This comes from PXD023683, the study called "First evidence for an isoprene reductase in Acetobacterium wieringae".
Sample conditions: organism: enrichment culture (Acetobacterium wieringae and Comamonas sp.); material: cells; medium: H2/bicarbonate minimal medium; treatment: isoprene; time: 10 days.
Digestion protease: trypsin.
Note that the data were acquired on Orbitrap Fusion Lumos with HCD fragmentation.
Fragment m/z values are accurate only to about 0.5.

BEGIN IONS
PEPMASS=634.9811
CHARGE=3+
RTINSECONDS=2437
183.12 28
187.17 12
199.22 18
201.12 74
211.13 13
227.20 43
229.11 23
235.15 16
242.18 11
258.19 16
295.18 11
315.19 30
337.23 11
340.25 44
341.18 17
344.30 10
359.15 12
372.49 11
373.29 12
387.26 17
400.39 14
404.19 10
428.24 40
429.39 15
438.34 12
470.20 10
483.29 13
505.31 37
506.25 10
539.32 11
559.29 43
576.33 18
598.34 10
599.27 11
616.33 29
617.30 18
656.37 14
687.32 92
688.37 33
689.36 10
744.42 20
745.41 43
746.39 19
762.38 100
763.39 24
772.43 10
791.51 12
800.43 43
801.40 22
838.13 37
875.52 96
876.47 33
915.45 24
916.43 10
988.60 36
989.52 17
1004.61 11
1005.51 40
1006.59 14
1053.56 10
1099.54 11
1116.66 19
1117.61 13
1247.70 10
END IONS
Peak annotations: 201.12 a2, 211.13 b2-H2O, 229.11 b2, 258.19 y2-H2O, 387.26 y3-NH3, 404.19 y3, 438.34 y7(2+), 505.31 y4, 506.25 y4 iso1, 559.29 y9(2+), 616.33 y5-H2O, 656.37 b6, 744.42 y6-H2O, 745.41 y6-NH3, 746.39 y6-NH3 iso1, 762.38 y6, 763.39 y6 iso1, 838.13 y14(2+), 875.52 y7, 876.47 y7 iso1, 915.45 b8, 916.43 b8 iso1, 988.60 y8, 989.52 y8 iso1, 1116.66 y9, 1117.61 y9 iso1, 1247.70 y10
ID: EVPGC[+57.0215]LMQILQETQEK (prob. 99%)
Modified residues: carbamidomethylation on C5
Molecular formula: C80H135N21O28S2
Monoisotopic mass: 1901.9227 Da
Precursor mass error: -0.6 ppm
Bonds covered: 8 of 15
Neutral mass: 1901.921 Da